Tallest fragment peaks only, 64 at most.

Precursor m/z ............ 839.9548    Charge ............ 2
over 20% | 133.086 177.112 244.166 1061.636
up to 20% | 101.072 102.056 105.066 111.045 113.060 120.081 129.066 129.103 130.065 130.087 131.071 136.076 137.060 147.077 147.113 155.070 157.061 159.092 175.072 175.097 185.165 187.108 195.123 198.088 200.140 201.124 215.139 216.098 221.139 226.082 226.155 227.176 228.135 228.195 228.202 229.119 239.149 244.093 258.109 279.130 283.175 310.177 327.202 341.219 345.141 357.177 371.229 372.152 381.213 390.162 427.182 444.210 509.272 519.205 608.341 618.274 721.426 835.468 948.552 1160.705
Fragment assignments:
1061.636	y9
948.552	y8
835.468	y7
147.113	y1
509.272	y4
1160.705	y10
136.076	immonium Y
129.103	y1-H2O
175.072	b2
381.213	y3
147.077	a2
310.177	y2
130.087	y1-NH3
608.341	y5
345.141	int(SQE)
327.202	int(NLV)
341.219	int(LIN)
519.205	b5
101.072	immonium Q
357.177	int(QEV)
444.210	int(SQEV)
390.162	b4
244.093	b3-H2O
157.061	b2-H2O
618.274	b6
721.426	y6
102.056	immonium E
372.152	b4-H2O
Call: SSSQEVLINLVQAYK
Probability: 0.99
Alternative assignments: nothing close
Chemical formula: C74H123N19O25
Theoretical neutral mass: 1677.8938 Da
Protein: TATA box-binding protein-associated factor RNA polymerase I subunit A (Taf1a, P97357)
Location: 170-184

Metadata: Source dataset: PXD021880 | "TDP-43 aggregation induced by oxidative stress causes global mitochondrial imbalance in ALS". The sample is from Mus musculus. Protease used: trypsin. Measured on Q Exactive HF. Charge deconvolution was applied to those fragments whose charge was readable.